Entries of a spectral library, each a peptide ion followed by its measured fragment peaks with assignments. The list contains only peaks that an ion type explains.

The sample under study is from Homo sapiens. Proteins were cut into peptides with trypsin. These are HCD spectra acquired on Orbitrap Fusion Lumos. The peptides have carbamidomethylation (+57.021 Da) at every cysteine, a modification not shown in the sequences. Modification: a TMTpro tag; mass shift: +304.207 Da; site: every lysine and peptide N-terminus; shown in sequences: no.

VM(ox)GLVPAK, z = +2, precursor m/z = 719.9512
305.214: 8.8 = intact tag
376.288: 28.3 = a1
404.283: 26.9 = b1
451.320: 16.9 = y1
487.320: 4.2 = b2-CH4SO
522.357: 3.0 = y2
544.342: 5.0 = b3-CH4SO
551.318: 5.3 = b2
608.340: 4.8 = b3
619.410: 100.0 = y3
657.425: 17.6 = b4-CH4SO
687.952: 96.8 = prec-CH4SO 2+
756.494: 38.3 = b5-CH4SO
792.497: 4.6 = a5
820.492: 33.1 = b5
831.564: 2.3 = y5
888.584: 6.9 = y6
924.582: 2.3 = b7-CH4SO
971.621: 13.1 = y7-CH4SO
988.583: 1.9 = b7
1035.619: 4.0 = y7
Confidence: 99%

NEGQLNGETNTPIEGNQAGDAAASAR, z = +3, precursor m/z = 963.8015
172.072: 4.1 = NG internal
175.119: 9.9 = y1
183.149: 19.4 = PI-CO internal
211.144: 8.1 = PI internal
216.098: 18.2 = TN internal
246.156: 6.1 = y2
301.114: 6.1 = NGE internal
317.146: 12.3 = TNT internal
333.188: 14.1 = y3
340.187: 10.4 = PIE internal
404.226: 15.6 = y4
419.258: 12.7 = b1
475.263: 12.4 = y5
546.300: 42.5 = y6
548.301: 17.0 = b2
605.322: 11.5 = b3
639.311: 4.8 = PIEGNQ internal
661.327: 6.3 = y7
705.386: 8.9 = a4
705.837: 4.1 = y15-NH3 2+
714.347: 19.4 = y15 2+
718.348: 34.3 = y8
733.381: 62.2 = b4
789.385: 34.4 = y9
818.470: 6.2 = a5
846.465: 40.0 = b5
900.419: 4.4 = y10-NH3
917.444: 13.2 = y10
960.508: 33.4 = b6
1017.529: 12.8 = b7
1031.486: 12.3 = y11
1071.483: 5.6 = y12-NH3
1088.508: 59.1 = y12
1118.576: 6.8 = a8
1129.545: 7.9 = b8-NH3
1146.571: 36.7 = b8
1199.539: 7.0 = y13-H2O
1200.531: 7.8 = y13-NH3
1217.550: 42.2 = y13
1230.600: 4.9 = b9-NH3
1247.619: 14.6 = b9
1330.634: 11.2 = y14
1344.640: 5.3 = b10-NH3
1361.661: 17.4 = b10
1409.675: 5.2 = y15-H2O
1410.666: 11.7 = y15-NH3
1427.686: 100.0 = y15
1434.714: 4.1 = a11
1444.699: 5.9 = b11-H2O
1445.695: 7.3 = b11-NH3
1462.709: 15.8 = b11
1528.733: 6.8 = y16
1642.775: 4.6 = y17
1643.778: 5.2 = y17 isotope
Confidence: 99%